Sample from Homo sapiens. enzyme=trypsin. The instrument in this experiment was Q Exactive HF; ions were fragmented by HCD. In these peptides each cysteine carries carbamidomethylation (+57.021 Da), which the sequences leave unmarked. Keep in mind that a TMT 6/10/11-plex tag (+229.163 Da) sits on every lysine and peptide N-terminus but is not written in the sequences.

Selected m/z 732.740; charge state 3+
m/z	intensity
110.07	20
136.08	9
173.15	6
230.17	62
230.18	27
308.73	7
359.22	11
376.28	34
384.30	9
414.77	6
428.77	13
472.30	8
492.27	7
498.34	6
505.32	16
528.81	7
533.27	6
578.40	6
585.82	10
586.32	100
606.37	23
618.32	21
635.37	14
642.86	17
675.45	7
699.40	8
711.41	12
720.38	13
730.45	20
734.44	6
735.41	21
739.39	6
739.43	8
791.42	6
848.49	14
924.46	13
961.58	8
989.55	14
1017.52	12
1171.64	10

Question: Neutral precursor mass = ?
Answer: 2195.198 Da. Working: subtract the proton mass 1.00728 from the m/z, then multiply by 3.

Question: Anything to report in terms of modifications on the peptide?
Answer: Yes, this peptide has oxidation on M1.

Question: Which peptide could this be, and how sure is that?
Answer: M(ox)KGEAEDILETEK (secure)

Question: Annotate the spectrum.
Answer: 230.17 whole tag, 359.22 b2-17(2+), 376.28 y1, 505.32 y2, 606.37 y3, 618.32 b7(2+), 711.41 precursor-64(3+), 735.41 y4, 848.49 y5, 961.58 y6, 1171.64 b7-64

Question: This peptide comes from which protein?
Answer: Plasminogen receptor (KT) (PLGRKT, Q9HBL7), residues 106 to 118.

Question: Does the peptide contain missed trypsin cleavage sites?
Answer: Yes; the enzyme missed 1, after K2.

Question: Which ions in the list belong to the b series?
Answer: b7.